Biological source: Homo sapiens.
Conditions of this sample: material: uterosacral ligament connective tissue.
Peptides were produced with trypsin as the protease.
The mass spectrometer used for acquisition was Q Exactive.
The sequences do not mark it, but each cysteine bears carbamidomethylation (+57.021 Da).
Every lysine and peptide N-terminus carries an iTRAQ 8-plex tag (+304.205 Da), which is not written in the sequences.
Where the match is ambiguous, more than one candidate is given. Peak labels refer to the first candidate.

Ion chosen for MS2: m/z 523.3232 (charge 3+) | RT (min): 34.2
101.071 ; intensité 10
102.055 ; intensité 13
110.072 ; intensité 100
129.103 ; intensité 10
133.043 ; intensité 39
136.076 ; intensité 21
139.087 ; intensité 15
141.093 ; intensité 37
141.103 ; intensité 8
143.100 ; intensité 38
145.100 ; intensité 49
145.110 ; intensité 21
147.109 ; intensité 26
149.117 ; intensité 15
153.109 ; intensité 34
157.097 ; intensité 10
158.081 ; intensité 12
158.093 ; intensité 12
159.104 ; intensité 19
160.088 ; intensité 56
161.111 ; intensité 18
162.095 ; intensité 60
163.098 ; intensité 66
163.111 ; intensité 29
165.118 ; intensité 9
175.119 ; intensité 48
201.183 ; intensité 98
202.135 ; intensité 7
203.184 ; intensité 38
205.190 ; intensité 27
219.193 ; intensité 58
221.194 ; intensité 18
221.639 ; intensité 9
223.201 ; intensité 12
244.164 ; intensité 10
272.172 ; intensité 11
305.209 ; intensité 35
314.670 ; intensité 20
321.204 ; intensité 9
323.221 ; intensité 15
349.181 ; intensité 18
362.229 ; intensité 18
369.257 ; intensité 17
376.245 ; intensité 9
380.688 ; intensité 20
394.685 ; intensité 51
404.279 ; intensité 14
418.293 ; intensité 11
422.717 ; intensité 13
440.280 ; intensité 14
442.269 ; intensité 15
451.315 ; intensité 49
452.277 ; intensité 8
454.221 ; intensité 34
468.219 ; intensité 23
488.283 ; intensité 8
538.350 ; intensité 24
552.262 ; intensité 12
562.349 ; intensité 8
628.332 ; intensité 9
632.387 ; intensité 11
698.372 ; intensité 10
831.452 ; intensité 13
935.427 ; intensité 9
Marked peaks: y1 at 175.119, b1^2+ at 369.257, y7 at 831.452, immonium E at 102.055, y1-NH3 at 158.093, y4 at 488.283
Top candidate: KTLEEAIR
Probability correct: 90%
Error: -4.9 ppm; Bonds covered: 3 of 7; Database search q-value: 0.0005; Protein's organism: Homo sapiens